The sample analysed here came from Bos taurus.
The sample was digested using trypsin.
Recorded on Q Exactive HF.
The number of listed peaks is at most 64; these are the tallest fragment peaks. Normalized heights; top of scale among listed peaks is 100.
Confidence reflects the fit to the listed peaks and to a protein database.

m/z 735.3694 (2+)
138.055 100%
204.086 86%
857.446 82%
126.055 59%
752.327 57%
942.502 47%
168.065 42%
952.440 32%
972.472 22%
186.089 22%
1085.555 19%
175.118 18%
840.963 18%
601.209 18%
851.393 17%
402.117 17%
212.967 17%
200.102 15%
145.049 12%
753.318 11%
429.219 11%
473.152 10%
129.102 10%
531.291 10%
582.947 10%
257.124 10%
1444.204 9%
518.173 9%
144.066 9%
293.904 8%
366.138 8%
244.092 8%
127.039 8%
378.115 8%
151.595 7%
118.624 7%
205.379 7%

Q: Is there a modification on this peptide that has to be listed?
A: No, nothing to report.

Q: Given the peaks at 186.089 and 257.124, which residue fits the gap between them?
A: That is a gap of 71.035, so it matches alanine (A) (residue mass 71.037).

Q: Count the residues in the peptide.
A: The peptide has 13 residues.

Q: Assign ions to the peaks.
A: 175.118 y1 +R | 531.291 y4 +LQD | 857.446 y7 +PQT | 972.472 y8 +D | 1085.555 y9 +L | 186.089 b2 +GQ | 257.124 b3 +A

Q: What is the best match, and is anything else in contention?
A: GQAQLDPQTLQDR
Reliability: 99%

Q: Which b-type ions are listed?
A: b2 and b3.

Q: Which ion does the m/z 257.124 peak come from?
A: m/z 257.124 = b3; the first 3 residues (GQA), charge 1+.